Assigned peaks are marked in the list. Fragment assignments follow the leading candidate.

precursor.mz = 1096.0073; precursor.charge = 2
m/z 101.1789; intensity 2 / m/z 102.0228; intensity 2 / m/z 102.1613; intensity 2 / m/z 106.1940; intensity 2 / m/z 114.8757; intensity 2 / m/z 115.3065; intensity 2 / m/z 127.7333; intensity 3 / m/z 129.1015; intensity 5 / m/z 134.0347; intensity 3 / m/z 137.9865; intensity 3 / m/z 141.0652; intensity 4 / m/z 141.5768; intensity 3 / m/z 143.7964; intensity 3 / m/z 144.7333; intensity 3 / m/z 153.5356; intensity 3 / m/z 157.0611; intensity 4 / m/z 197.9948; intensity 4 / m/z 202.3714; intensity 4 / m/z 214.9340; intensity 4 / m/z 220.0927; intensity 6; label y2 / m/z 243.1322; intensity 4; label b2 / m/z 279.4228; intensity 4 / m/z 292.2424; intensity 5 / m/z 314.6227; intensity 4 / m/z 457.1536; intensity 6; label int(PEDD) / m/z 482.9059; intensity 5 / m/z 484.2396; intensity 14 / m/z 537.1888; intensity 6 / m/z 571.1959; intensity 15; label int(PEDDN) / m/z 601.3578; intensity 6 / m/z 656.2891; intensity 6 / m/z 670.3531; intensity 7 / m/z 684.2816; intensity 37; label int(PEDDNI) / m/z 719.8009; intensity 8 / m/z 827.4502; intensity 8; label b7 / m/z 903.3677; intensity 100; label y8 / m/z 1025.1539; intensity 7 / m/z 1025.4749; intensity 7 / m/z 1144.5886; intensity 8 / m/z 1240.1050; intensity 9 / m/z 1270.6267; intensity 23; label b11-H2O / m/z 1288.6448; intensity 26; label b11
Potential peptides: {"LELTELQNM(ox)TVPEDDNISN": 0.60}

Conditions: Sample: Bos taurus. Protease digestion: not performed.